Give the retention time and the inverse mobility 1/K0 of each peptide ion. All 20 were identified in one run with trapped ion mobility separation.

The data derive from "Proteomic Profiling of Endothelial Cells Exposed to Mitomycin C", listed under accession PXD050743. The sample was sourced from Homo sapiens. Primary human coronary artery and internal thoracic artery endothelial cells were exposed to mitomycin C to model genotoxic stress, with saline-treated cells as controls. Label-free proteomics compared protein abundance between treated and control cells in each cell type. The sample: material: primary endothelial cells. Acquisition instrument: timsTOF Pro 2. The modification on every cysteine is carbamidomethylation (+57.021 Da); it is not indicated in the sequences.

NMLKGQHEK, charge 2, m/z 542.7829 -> 1/K0 0.859, RT 5.2 min
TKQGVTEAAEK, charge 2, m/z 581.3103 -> 1/K0 0.858, RT 5.9 min
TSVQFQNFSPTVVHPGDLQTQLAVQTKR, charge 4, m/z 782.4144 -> 1/K0 1.000, RT 44.2 min
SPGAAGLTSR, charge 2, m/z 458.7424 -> 1/K0 0.794, RT 9.5 min
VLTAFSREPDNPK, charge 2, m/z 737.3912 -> 1/K0 1.024, RT 17.1 min
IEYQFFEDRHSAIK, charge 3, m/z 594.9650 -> 1/K0 0.820, RT 26.9 min
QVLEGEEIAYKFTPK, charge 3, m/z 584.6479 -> 1/K0 0.900, RT 35.8 min
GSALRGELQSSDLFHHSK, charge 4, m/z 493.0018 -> 1/K0 0.768, RT 21.1 min
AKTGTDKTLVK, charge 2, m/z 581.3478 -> 1/K0 0.896, RT 6.3 min
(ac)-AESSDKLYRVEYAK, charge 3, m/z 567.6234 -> 1/K0 0.840, RT 19.6 min
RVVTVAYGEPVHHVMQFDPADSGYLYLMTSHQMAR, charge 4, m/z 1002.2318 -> 1/K0 1.107, RT 49.8 min
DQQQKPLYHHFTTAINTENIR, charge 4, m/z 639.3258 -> 1/K0 0.890, RT 24.3 min
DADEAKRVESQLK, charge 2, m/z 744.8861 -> 1/K0 0.978, RT 13.3 min
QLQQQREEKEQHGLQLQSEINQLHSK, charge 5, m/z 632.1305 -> 1/K0 0.881, RT 20.3 min
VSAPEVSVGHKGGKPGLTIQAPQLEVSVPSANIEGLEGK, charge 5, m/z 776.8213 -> 1/K0 1.049, RT 47.7 min
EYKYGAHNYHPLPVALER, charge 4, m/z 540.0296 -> 1/K0 0.873, RT 23.3 min
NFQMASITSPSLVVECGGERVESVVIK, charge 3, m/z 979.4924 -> 1/K0 1.147, RT 54.3 min
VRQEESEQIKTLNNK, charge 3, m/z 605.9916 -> 1/K0 0.875, RT 9.0 min
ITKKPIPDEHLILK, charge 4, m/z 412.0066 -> 1/K0 0.742, RT 20.1 min
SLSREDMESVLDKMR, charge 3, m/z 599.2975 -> 1/K0 0.868, RT 34.1 min